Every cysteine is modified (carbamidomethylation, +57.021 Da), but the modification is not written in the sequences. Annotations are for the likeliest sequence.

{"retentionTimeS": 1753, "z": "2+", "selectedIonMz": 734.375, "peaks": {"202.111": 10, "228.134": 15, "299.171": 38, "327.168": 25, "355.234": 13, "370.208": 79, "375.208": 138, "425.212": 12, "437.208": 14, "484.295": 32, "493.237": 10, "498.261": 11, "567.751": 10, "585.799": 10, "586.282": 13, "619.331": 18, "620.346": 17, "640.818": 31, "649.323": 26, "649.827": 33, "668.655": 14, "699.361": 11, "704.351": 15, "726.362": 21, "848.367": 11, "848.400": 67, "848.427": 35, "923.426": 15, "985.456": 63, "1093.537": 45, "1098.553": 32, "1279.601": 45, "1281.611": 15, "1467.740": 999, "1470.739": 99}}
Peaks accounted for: 1467.740: precursor, 375.208: y3, 370.208: b4, 848.400: y7, 985.456: y8, 1093.537: b10, 1279.601: y11-H2O, 299.171: b3, 649.827: y11^2 isotope, 1098.553: y9, 640.818: y11-NH3^2, 649.323: y11^2, 619.331: y5, 620.346: b6, 425.212: b8^2, 493.237: y8^2
Interpretation: AVQAIHDNPFPMK
How sure: firm
Modified residues: none
Molecular formula: C66H102N18O18S
Calculated mass: 1466.7340 Da
Bond coverage: 7 of 12
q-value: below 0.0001
Species: Caulobacter vibrioides
Precursor neutral mass: 1466.735 Da

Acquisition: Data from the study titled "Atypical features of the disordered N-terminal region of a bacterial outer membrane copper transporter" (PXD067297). Sample organism: Caulobacter vibrioides NA1000. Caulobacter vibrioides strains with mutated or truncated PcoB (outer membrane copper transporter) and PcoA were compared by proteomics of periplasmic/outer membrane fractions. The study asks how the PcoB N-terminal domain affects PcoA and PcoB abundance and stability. Conditions of this sample: strain: NA1000; medium: PYE. The enzyme used for digestion was trypsin. Note that the instrument was timsTOF Pro.